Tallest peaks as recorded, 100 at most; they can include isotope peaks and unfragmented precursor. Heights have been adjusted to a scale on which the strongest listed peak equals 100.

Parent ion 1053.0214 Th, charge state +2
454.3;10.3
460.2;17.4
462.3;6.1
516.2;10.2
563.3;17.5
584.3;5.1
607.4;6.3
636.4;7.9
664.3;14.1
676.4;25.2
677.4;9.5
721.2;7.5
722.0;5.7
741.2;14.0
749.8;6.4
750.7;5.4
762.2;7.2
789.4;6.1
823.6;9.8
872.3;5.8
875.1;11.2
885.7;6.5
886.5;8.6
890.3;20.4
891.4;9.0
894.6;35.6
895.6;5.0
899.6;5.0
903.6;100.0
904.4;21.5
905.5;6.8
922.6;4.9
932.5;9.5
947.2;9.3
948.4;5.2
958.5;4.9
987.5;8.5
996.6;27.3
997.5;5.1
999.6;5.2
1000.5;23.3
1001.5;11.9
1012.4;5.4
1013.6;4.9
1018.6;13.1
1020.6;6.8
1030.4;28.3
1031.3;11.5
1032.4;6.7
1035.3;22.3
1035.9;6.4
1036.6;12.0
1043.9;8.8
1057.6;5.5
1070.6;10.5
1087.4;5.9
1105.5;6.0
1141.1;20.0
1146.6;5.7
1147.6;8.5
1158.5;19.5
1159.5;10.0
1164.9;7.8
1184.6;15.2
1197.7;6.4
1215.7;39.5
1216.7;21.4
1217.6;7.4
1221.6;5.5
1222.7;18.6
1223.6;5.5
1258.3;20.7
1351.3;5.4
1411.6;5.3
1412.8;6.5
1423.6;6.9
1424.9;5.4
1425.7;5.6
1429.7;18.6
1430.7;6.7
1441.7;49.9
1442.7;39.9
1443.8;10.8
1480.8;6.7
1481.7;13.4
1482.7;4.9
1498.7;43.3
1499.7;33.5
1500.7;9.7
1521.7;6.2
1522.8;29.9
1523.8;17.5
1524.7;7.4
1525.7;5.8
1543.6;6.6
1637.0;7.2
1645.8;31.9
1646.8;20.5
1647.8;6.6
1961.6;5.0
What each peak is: 903.6 y8 or y17 2+, 1441.7 y14, 1498.7 y15, 1442.7 y14 isotope, 1215.7 y12, 894.6 y17-H2O 2+, 1499.7 y15 isotope, 1645.8 y16, 1030.4 b9-H2O, 996.6 y18 2+, 676.4 y6, 1000.5 y9, 1216.7 y12 isotope, 1646.8 y16 isotope, 890.3 b7, 1158.5 y11, 1429.7 b13, 563.3 y5, 460.2 b3, 1184.6 b11-H2O, 664.3 b5, 1481.7 y15-NH3, 1001.5 y9 isotope, 1031.3 b9-H2O isotope, 1159.5 y11 isotope, 823.6 y16 2+, 677.4 y6 isotope, 947.2 b8, 891.4 b7 isotope, 1043.9 p-H2O 2+, 886.5 y8-NH3, 987.5 y18-H2O 2+, 636.4 a5, 1423.6 y14-H2O, 1480.8 y15-H2O, 1430.7 b13 isotope, 1197.7 y12-H2O, 607.4 b4, 462.3 y4, 789.4 y7, 1105.5 b10, 1087.4 b10-H2O, 872.3 b7-H2O, 1057.6 y10, 1411.6 b13-H2O, 948.4 b8 isotope, 1482.7 y15-NH3 isotope
Sequence: IWC[+57.0215]FGPEGTGPNILTDVTK (firm, 99%)
Mods: carbamidomethylation on C3 | Calculated mass: 2104.0299 Da | Matched intensity: 64% | Bond coverage: 12 of 18 | Neutral mass: 2104.028 Da

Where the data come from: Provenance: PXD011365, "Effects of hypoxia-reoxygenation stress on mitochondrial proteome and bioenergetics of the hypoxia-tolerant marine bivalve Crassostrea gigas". The biological source of the sample is Magallana gigas. The sample: material: gill mitochondria; extract: phosphoprotein-enriched mitochondrial proteins. Digestion enzyme: trypsin. MS2 resolution: low (0.5 m/z tolerance).